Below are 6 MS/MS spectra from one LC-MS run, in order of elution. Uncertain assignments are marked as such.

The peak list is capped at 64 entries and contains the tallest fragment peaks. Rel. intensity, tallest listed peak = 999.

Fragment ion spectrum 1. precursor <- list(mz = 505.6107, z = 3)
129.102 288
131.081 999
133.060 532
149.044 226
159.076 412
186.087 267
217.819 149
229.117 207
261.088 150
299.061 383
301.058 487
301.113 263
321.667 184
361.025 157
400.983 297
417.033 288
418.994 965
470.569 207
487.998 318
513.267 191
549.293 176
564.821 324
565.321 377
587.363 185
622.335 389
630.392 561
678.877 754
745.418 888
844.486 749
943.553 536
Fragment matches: 630.392 [y7], 745.418 [y8], 844.486 [y9], 943.553 [y10], 564.821 [y12²⁺], 622.335 [y13²⁺], 678.877 [y14²⁺], 159.076 [b2], 129.102 [y1-H2O], 131.081 [a2], 186.087 [int. GQ], 229.117 [int. LN[Deamidated]], 301.113 [int. N[Deamidated]GQ], 565.321 [y12²⁺ M+1]
Ranked matches:
1) SALN[Deamidated]GQVVDGGAGLKK (0.90)

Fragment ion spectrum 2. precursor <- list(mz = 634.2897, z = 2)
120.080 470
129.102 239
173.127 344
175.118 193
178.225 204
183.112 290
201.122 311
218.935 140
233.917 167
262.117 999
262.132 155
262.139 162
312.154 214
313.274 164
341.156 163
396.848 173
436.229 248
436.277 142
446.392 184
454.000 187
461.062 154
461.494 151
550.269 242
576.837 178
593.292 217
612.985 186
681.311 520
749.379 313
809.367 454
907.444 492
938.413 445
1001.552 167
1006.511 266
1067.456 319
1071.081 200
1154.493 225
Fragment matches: none made
Ranked matches: unidentified

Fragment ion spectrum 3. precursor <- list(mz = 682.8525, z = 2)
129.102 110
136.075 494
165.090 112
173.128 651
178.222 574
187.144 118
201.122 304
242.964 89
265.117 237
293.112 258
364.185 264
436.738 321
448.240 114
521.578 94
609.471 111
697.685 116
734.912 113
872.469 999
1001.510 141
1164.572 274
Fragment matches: none made
Ranked matches: none found

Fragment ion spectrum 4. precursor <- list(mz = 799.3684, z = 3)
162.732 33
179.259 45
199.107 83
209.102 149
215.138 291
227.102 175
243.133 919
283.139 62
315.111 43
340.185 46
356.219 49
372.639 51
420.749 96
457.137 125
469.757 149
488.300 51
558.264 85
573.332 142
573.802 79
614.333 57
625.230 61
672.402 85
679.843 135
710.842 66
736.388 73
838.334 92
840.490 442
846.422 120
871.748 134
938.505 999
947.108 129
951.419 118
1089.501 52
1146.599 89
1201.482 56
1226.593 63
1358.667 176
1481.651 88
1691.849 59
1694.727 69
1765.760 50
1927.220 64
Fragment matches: 573.332 [y5], 672.402 [y6], 840.490 [y8], 420.749 [y8²⁺], 457.137 [b4], 625.230 [b6], 838.334 [b8]
Ranked matches:
1) C[Pyro-carbamidomethyl]PDTPANVTVDADGC[Carbamidomethyl]PAVAEVVR (0.35)

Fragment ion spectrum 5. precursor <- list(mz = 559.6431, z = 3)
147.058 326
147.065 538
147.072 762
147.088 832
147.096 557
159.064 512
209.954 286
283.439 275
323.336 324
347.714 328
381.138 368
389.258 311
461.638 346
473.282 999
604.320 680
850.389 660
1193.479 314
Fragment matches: 473.282 [y4]
Ranked matches:
1) GC[Carbamidomethyl]VVTVPYKQALANR with an M+1 precursor (0.25)

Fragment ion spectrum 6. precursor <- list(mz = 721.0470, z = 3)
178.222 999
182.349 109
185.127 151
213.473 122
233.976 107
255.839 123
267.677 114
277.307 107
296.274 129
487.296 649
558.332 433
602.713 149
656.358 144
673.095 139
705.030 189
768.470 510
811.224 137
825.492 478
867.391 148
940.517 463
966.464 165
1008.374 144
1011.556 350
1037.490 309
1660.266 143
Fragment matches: 487.296 [y5], 558.332 [y6], 768.470 [y8], 825.492 [y9], 940.517 [y10], 1011.556 [y11], 867.391 [b7], 966.464 [b8], 1037.490 [b9], 185.127 [int. AI]
Ranked matches:
1) E[Methyl]FLENYGVAIADGPLAGLAAR (0.20)
2) EFLE[Methyl]NYGVAIADGPLAGLAAR (0.20)

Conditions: The proteins had been digested by trypsin. Note that the data were acquired on Orbitrap Fusion Lumos with HCD fragmentation.